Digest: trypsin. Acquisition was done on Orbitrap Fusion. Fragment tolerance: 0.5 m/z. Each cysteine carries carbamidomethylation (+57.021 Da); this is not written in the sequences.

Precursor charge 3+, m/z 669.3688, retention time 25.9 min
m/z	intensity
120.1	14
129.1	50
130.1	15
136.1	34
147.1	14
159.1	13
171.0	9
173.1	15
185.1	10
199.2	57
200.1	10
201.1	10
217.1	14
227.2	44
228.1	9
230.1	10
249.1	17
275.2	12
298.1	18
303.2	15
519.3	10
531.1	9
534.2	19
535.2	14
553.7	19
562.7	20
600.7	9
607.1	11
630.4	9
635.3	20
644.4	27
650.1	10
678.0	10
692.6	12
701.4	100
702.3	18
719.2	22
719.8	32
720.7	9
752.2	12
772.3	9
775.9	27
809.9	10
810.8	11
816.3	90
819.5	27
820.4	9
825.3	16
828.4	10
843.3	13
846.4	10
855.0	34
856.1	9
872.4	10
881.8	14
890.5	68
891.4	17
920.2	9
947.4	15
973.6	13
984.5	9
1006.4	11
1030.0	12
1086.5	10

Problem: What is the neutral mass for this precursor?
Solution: The calculation (m/z − 1.00728) × 3 returns 2005.085 Da.

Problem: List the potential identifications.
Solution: LLAASIGADSTYAQLLDRK
Chance of being right: 0.99

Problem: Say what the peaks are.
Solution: 129.1 y(1)-H2O | 136.1 immonium Y | 147.1 y(1) | 199.2 a(2) | 227.2 b(2) | 298.1 b(3) | 303.2 y(2) | 531.1 y(4) | 644.4 y(5) | 719.8 y(13)++ | 772.3 y(6) | 775.9 y(14)++ | 819.5 y(15)++ | 843.3 y(7) or b(17)-H2O++ | 855.0 y(16)++ | 890.5 y(17)++ | 947.4 y(18)++ | 1006.4 y(8)

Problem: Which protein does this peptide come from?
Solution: Exosome complex exonuclease RRP44 (Dis3-RA, I1WYH0, Drosophila melanogaster), residues 822 to 840; number of other genes with the same peptide: 1.

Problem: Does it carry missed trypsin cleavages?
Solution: The chain stayed uncut after R18, which makes 1.

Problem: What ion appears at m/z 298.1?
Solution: m/z 298.1, ion b(3), the first 3 residues (LLA), charge 1+.

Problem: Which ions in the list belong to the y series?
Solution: y1, y2, y4, y5, y6, y8, y13, y14, y15, y16, y17 and y18.